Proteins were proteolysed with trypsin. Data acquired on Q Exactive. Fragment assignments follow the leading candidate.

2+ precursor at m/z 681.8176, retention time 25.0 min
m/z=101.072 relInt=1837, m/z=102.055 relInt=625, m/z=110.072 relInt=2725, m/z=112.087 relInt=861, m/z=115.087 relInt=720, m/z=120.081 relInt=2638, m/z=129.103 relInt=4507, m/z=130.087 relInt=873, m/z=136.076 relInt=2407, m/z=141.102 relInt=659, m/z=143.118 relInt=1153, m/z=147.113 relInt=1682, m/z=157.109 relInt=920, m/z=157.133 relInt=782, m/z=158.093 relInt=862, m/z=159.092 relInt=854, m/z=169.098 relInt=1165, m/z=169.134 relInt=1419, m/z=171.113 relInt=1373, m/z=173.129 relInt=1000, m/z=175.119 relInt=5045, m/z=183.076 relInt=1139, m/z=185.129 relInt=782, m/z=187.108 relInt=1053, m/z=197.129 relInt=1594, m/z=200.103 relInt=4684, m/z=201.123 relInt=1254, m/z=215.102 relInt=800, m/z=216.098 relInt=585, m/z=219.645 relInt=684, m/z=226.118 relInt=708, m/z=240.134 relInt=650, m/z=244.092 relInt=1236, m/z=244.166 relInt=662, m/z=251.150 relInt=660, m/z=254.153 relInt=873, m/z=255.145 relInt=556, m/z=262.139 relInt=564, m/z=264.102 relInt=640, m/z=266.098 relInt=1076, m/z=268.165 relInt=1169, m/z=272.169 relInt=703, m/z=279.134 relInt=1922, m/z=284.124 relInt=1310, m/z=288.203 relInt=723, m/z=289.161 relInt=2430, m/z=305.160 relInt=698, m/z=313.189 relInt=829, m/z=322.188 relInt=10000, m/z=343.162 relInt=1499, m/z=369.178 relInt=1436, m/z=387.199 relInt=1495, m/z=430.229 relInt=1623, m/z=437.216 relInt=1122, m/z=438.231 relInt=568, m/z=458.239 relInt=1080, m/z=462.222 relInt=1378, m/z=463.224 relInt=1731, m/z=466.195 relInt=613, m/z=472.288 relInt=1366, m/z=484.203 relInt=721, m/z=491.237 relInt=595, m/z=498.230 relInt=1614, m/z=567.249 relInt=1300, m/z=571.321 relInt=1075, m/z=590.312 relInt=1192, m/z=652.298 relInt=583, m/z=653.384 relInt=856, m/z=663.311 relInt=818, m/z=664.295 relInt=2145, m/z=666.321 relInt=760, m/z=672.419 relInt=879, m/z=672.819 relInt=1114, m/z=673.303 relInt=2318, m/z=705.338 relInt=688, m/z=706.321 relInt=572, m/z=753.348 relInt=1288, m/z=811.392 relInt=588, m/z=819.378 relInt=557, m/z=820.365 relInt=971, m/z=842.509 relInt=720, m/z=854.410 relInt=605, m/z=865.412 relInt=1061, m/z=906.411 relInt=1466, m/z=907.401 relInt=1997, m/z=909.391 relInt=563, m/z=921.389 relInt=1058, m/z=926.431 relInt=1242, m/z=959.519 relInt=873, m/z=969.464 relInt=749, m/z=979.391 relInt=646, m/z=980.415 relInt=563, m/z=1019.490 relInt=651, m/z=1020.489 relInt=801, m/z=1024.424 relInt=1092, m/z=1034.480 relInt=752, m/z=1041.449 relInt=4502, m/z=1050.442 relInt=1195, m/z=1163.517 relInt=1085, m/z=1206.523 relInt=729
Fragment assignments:
mz,ion
175.12,y1 +R
322.19,y2 +F
437.22,y3 +D
865.41,y7
980.42,y8 +D
1206.52,y10 +PE
498.23,b4
811.39,b7 +LAE
926.43,b8 +D
1041.45,b9 +D
157.11,y1-H2O
158.09,y1-NH3
305.16,y2-NH3
909.39,b8-NH3
1024.42,b9-NH3
672.82,p-H2O(2+)
673.30,p-NH3(2+)
102.06,imm. E
112.09,imm. R-NH3
120.08,imm. F
Peptide candidates:
1. RPEDLAEDDFR, high
Modified residues: none
Intensity explained: 29%
Backbone bonds with an ion: 7 of 10
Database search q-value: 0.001
Neutral mass: 1361.621 Da